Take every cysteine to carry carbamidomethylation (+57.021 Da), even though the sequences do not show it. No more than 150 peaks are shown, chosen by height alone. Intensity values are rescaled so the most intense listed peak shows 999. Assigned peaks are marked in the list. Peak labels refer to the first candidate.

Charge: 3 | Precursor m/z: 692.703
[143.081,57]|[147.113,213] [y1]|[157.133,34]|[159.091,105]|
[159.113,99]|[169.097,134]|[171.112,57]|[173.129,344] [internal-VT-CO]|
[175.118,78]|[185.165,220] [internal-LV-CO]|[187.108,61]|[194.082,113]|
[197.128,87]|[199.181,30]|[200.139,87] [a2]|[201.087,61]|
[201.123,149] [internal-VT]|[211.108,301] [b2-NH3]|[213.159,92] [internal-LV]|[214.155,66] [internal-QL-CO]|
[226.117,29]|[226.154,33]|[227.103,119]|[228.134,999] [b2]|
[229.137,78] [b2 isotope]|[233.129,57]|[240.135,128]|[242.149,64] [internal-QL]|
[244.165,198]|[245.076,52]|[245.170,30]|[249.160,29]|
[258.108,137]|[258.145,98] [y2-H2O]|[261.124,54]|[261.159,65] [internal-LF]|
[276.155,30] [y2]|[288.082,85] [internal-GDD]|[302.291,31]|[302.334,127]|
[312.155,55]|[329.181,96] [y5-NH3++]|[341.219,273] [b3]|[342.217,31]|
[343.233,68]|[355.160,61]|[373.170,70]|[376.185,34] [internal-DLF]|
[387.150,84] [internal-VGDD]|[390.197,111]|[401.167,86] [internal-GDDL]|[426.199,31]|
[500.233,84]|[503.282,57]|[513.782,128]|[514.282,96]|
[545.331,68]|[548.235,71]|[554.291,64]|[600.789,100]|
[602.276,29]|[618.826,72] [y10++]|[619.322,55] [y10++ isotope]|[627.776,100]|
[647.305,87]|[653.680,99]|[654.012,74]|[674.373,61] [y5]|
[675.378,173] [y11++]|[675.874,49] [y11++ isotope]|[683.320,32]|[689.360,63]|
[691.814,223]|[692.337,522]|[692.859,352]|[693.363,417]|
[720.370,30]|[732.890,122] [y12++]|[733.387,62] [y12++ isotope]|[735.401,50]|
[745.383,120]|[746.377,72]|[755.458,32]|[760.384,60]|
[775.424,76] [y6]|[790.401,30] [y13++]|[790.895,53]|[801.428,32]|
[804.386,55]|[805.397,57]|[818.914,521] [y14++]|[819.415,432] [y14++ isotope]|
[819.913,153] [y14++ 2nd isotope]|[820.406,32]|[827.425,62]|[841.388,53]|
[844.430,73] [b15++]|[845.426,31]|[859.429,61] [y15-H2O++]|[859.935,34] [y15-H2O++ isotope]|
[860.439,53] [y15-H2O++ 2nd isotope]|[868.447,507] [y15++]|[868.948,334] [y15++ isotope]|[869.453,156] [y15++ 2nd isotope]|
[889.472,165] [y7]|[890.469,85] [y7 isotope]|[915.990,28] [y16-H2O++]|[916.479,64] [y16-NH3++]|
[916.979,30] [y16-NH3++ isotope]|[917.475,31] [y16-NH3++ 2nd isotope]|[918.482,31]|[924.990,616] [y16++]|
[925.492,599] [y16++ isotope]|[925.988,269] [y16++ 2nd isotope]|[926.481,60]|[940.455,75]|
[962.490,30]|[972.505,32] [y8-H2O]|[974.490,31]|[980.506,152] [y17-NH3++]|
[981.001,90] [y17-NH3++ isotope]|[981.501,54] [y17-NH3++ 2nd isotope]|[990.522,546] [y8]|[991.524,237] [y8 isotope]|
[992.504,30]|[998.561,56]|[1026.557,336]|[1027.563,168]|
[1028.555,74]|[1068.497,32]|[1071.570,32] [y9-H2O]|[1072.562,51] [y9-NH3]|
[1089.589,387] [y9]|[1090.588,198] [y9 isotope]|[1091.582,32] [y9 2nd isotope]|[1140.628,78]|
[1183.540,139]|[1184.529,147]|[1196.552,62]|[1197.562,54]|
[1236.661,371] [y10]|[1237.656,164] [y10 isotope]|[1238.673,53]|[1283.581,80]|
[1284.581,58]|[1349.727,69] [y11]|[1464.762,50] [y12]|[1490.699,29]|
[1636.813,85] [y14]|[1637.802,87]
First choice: VQLVGDDLFVTNTERLEK
Estimated confidence: very high, 99%
Formula: C91H150N24O31
Calculated mass: 2075.0899 Da
Share of listed intensity explained: 59%
Neutral mass: 2075.087 Da

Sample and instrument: Cleaved with trypsin.